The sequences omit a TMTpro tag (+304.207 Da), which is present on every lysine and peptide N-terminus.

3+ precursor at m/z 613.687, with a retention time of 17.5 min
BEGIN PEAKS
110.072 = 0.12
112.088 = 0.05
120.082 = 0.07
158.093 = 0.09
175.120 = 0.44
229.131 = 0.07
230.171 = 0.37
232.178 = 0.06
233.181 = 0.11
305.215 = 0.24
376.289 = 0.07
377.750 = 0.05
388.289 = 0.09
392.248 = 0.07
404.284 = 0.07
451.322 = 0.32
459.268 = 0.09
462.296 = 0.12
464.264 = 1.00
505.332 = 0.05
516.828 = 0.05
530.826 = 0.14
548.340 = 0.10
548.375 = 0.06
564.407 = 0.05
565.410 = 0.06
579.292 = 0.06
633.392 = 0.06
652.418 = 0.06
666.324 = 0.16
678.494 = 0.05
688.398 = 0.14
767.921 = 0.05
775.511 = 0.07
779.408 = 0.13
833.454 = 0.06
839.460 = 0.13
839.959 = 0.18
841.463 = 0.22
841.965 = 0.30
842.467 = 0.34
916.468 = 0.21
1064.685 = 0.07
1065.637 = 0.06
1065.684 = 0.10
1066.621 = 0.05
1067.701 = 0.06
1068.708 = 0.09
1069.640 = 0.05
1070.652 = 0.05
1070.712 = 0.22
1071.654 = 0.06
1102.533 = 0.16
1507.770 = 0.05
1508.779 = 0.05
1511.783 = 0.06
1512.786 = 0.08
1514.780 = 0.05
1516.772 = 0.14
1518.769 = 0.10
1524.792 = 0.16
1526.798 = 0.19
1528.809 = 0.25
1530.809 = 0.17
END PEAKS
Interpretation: KGEHLSDAFAR (near certain, 99%)
Calculated monoisotopic mass: 1838.0296 Da
Cleavages seen: 7 of 10
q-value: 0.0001
Organism: Mus musculus
Ion assignments: immonium H 110.07 | immonium R-NH3 112.09 | immonium F 120.08 | y_1-NH3 158.09 | y_1 175.12 | y_2-NH3 229.13 | cleaved tag 305.22 | b_3^2 462.30 | y_4 464.26 | b_4^2 530.83 | y_5 579.29 | y_6 666.32 | b_7^2 688.40 | y_7 779.41 | y_8 916.47 | y_10 1102.53

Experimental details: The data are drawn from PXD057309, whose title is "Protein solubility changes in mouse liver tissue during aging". Source organism: Mus musculus. Experimental condition: run type: fraction series; material: liver; fraction: 48. Protease for the digest: trypsin. Instrument: Orbitrap Exploris 480; fragmentation: HCD.